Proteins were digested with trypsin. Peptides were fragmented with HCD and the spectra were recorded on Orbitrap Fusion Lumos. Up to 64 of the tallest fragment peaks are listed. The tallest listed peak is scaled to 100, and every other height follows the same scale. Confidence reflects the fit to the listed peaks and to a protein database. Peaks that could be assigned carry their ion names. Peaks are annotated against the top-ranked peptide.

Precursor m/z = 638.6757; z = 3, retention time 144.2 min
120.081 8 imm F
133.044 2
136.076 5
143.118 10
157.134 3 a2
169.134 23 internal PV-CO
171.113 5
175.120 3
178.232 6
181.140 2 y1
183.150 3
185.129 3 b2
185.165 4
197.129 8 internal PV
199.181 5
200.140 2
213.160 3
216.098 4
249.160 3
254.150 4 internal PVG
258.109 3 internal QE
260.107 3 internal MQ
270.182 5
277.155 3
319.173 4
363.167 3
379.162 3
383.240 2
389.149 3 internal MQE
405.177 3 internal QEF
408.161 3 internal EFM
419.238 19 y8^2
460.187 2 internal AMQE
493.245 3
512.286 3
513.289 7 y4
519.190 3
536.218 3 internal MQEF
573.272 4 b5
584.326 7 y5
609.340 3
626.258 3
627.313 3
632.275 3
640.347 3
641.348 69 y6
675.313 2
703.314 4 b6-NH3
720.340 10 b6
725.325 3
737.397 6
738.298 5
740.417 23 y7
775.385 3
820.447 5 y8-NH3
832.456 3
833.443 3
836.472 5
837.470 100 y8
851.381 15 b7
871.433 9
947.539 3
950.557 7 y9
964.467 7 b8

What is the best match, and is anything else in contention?
LAMQEFMILPVGAANFR[+6.0201]
Confidence: almost certain, 99%

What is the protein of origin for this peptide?
Alpha-enolase (ENO1, P06733), residues 163 to 179.

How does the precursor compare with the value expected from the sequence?
From the calculated m/z, 638.6739, an error of +2.8 ppm follows.